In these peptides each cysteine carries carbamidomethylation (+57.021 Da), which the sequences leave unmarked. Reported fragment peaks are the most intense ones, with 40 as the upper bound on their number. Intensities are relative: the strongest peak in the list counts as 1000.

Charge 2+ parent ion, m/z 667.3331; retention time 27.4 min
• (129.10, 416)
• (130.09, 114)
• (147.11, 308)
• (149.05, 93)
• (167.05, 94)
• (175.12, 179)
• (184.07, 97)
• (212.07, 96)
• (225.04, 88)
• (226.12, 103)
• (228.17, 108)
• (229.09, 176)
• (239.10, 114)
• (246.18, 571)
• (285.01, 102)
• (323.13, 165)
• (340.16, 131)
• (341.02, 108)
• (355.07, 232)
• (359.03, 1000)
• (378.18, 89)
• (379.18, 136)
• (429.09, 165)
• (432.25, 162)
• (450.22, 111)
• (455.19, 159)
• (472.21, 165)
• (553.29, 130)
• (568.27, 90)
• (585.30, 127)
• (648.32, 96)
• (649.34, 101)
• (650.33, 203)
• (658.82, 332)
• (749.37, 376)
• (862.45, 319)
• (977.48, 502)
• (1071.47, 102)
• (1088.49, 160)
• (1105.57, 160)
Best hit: NNKDITSEADVK, probability 99%
Modifications: none; Calculated mass: 1332.6521 Da; Bonds covered: 8 of 11; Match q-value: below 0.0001; Protein: Cystine ABC transporter (Substrate-binding lipoprotein) (BATR1942_20480, A0ABM5M4V6); Protein positions: 140-151
Labelled peaks: 246.18 y2, 977.48 y9, 129.10 y1-H2O, 749.37 y7, 658.82 prec-NH3 2+, 862.45 y8, 147.11 y1, 229.09 b2, 472.21 b4, 432.25 y4, 1105.57 y10, 1088.49 b10, 455.19 b4-NH3, 340.16 b3-NH3, 553.29 y10 2+, 585.30 b5, 130.09 y1-NH3, 228.17 y2-H2O, 648.32 y6, 212.07 b2-NH3, 568.27 b5-NH3

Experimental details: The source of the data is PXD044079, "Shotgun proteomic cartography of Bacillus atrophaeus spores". In terms of species, the sample is from Bacillus atrophaeus ATCC 9372. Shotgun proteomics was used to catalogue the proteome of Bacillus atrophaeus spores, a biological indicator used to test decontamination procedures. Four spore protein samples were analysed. Sample conditions: strain: ATCC 9372; material: spores; extract: SDS-PAGE single band, trypsin digest. Digestion enzyme: trypsin. Mass spectrometer used: Q Exactive HF.